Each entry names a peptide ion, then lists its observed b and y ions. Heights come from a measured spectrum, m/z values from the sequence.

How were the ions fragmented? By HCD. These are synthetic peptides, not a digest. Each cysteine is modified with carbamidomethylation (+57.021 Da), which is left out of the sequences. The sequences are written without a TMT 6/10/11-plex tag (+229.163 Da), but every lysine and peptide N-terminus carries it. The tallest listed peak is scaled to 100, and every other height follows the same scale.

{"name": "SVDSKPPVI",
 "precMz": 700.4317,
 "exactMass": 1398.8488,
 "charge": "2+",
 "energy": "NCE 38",
 "mz": [231.170,317.202,328.223,416.271,425.276,488.297,531.298,536.824,585.350,618.330,634.884,782.534,869.566,975.588,984.593,1083.661],
 "int": [9.0,26.0,13.0,13.0,100.0,65.0,65.0,31.0,5.0,13.0,55.0,3.0,18.0,13.0,6.0,5.0],
 "label": ["y2","b1","y3","b2","y4","b5++","b3","b6++","b7++","b4","b8++","y5","y6","b5","y7","y8"]}

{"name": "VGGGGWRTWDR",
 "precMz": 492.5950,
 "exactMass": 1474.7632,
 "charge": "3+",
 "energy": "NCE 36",
 "mz": [175.119,289.140,290.146,329.239,367.191,386.260,443.282,450.256,460.230,476.225,500.303,500.780,517.252,545.763,557.324,574.273,577.273,593.820,651.333,743.404,1147.539],
 "int": [100.0,2.0,8.0,10.0,1.0,5.0,9.0,14.0,1.0,16.0,17.0,7.0,1.0,2.0,46.0,22.0,36.0,8.0,69.0,8.0,7.0],
 "label": ["y1","y4++","y2","b1","y5++","b2","b3","b7++","y6++","y3","b4","b8++","y8++","y9++","b5","y10++","y4","b9++","b10++","b6","y10"]}

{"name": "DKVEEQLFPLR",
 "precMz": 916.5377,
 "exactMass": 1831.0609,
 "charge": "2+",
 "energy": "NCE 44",
 "mz": [175.119,288.203,345.197,385.256,530.308,532.324,594.337,645.408,650.879,702.455,744.443,773.467,801.523,902.509,930.566,1031.552,1059.609,1187.667],
 "int": [94.0,13.0,43.0,43.0,32.0,17.0,100.0,17.0,28.0,23.0,18.0,32.0,16.0,38.0,17.0,29.0,30.0,29.0],
 "label": ["y1","y2","b1","y3","b5++","y4","b6++","y5","b7++","b2","y10++","y6","b3","y7","b4","y8","b5","b6"]}

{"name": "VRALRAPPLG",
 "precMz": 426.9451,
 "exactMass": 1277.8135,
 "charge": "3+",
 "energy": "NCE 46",
 "mz": [189.123,243.174,278.692,286.176,329.239,335.234,383.229,413.285,485.340,556.377,669.461,723.451],
 "int": [10.0,100.0,50.0,70.0,70.0,90.0,50.0,50.0,20.0,20.0,70.0,20.0],
 "label": ["y2","b2++","b3++","y3","b1","b4++","y4","b5++","b2","b3","b4","y7"]}

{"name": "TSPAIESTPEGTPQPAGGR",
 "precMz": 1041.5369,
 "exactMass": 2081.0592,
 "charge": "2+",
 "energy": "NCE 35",
 "mz": [175.119,232.140,289.162,331.218,360.199,418.250,457.252,515.303,533.767,585.310,586.340,682.363,699.424,783.411,828.466,832.916,840.432,915.498,969.475,1016.546,1066.528,1167.575,1242.641,1254.607,1299.663,1383.650,1400.711,1496.734,1567.771,1625.822,1664.824,1751.856,1907.955],
 "int": [15.0,4.0,9.0,74.0,3.0,96.0,43.0,2.0,2.0,5.0,54.0,57.0,49.0,7.0,53.0,2.0,68.0,30.0,4.0,47.0,100.0,23.0,22.0,61.0,8.0,61.0,22.0,23.0,11.0,10.0,71.0,32.0,7.0],
 "label": ["y1","y2","y3","b1","y4","b2","y5","b3","y11++","y6","b4","y7","b5","y8","b6","y17++","y9","b7","y10","b8","y11","y12","b10","y13","b11","y14","b12","y15","y16","b14","y17","y18","b18"]}

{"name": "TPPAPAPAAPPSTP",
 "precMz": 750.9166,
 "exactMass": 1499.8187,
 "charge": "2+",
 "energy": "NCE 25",
 "mz": [116.071,217.118,331.218,401.203,498.256,569.293,596.361,737.383,764.450,932.540,1003.577,1284.715,1385.763],
 "int": [3.0,3.0,3.0,2.0,68.0,3.0,6.0,3.0,15.0,10.0,100.0,2.0,1.0],
 "label": ["y1","y2","b1","y4","y5","y6","b4","y8","b6","b8","b9","b12","b13"]}

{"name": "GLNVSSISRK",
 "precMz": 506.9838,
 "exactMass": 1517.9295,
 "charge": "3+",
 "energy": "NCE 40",
 "mz": [266.692,287.192,310.208,366.750,376.276,400.276,410.266,453.782,503.316,514.319,560.338,572.338,613.387,616.880,619.409,700.419,787.451,900.535,906.557,1119.668],
 "int": [3.1,21.9,3.1,3.1,57.8,28.1,4.7,6.2,4.7,100.0,9.4,7.8,29.7,6.2,4.7,18.8,29.7,4.7,9.4,3.1],
 "label": ["y2++","b1","y3++","y4++","y1","b2","y5++","y6++","y7++","b3","y8++","b9++","b4","y9++","y3","b5","b6","b7","y6","y8"]}

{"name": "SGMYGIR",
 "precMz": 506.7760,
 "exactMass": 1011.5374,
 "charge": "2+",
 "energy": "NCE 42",
 "mz": [175.119,288.203,317.202,345.224,374.224,505.264,508.288,639.328,668.328,696.350,725.349],
 "int": [100.0,5.0,12.0,8.0,29.0,73.0,8.0,4.0,29.0,10.0,68.0],
 "label": ["y1","y2","b1","y3","b2","b3","y4","y5","b4","y6","b5"]}

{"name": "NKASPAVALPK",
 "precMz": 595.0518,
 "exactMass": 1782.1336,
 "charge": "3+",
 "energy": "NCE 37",
 "mz": [237.168,344.213,351.239,376.276,386.758,430.274,473.328,478.800,514.319,563.853,586.413,599.371,655.913,657.450,701.471,720.471,756.518,772.508,827.555,859.540,924.608,1011.640,1027.630,1126.698,1197.736,1310.820],
 "int": [10.0,2.0,6.0,14.0,11.0,34.0,100.0,2.0,59.0,49.0,11.0,55.0,10.0,14.0,2.0,1.0,5.0,3.0,2.0,5.0,4.0,1.0,2.0,2.0,4.0,2.0],
 "label": ["y2++","b1","b2++","y1","b3++","b4++","y2","b5++","b6++","b7++","y3","b8++","b9++","y4","b2","y10++","y5","b3","y6","b4","y7","y8","b6","b7","b8","b9"]}

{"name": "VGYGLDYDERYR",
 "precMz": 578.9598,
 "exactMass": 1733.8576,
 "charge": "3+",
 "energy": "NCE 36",
 "mz": [175.119,247.645,312.167,329.239,338.182,369.680,386.260,451.212,494.283,508.725,549.323,565.267,593.778,606.345,623.326,675.310,699.349,703.820,719.429,738.353,834.456,901.416,1112.546],
 "int": [16.0,15.0,100.0,11.0,8.0,5.0,10.0,60.0,2.0,2.0,11.0,1.0,2.0,30.0,5.0,1.0,3.0,11.0,6.0,2.0,30.0,2.0,9.0],
 "label": ["y1","y3++","y4++","b1","y2","y5++","b2","y6++","y3","y7++","b3","y8++","y9++","b4","y4","y10++","b10++","y11++","b5","y5","b6","y6","b8"]}

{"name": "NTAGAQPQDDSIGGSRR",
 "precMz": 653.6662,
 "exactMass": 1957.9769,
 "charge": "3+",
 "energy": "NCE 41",
 "mz": [175.119,209.630,238.140,266.651,323.193,331.220,344.213,366.709,424.223,445.261,475.274,481.736,516.298,532.295,545.765,573.319,594.292,644.357,693.840,722.350,732.411,757.869,772.415,808.393,847.438,892.940,962.465,1112.553,1187.576,1227.580],
 "int": [45.0,1.0,2.0,6.0,7.0,2.0,20.0,69.0,33.0,28.0,3.0,4.0,30.0,17.0,2.0,100.0,21.0,80.0,1.0,2.0,11.0,2.0,55.0,2.0,6.0,3.0,2.0,2.0,3.0,2.0],
 "label": ["y1","y3++","y4++","y5++","y6++","y2","b1","y7++","y8++","b2","y4","y9++","b3","y5","y10++","b4","y11++","b5","y13++","y14++","y7","y15++","b6","y16++","y8","b16++","y9","b9","y11","b10"]}

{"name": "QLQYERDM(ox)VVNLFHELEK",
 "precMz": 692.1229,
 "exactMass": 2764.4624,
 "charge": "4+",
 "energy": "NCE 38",
 "mz": [120.081,358.229,376.276,442.756,471.313,505.318,516.290,524.293,572.832,581.806,599.371,618.402,629.853,655.324,673.682,679.388,704.858,716.696,728.922,747.445,754.392,762.435,803.421,811.414,859.953,867.956,884.504,891.477,941.490,1031.572],
 "int": [51.0,12.0,54.0,56.0,8.0,64.0,6.0,3.0,2.0,13.0,10.0,100.0,2.0,13.0,6.0,3.0,24.0,13.0,3.0,85.0,18.0,4.0,2.0,71.0,2.0,42.0,27.0,4.0,28.0,5.0],
 "label": ["imm F","b1","y1","y5++","b2","y2","y6++","b6++","y7++","b7++","b3","y3","y8++","b8++","b14+++","y9++","b9++","b15+++","y10++","y4","b10++","b4","y17+++","b11++","y12++","b12++","y5","b5","b13++","y6"]}